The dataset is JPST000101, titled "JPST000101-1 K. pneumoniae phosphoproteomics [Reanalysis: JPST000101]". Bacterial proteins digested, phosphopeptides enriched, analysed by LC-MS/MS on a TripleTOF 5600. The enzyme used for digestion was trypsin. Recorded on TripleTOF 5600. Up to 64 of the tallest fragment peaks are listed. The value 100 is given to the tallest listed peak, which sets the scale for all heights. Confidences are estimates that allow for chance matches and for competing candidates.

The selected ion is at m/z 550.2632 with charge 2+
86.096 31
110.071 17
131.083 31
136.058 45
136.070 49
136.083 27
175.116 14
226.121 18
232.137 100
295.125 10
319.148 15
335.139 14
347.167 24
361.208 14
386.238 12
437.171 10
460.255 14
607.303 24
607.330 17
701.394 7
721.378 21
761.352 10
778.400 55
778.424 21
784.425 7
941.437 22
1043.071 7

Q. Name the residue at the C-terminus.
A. Arginine, R.

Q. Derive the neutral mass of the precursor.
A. 1098.512 Da, i.e. (m/z − 1.00728) × 2.

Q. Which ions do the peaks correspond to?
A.
* 86.10 = imm L/I
* 131.08 = a_2
* 175.12 = y_1
* 232.14 = y_2
* 347.17 = y_3
* 460.26 = y_4
* 607.33 = y_5
* 761.35 = y_7-17
* 941.44 = y_8

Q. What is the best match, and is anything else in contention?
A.
- SAYGNFIDGR [very strong]

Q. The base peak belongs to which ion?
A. m/z 232.137 is labelled y_2, which refers to the last 2 residues (GR), charge 1+.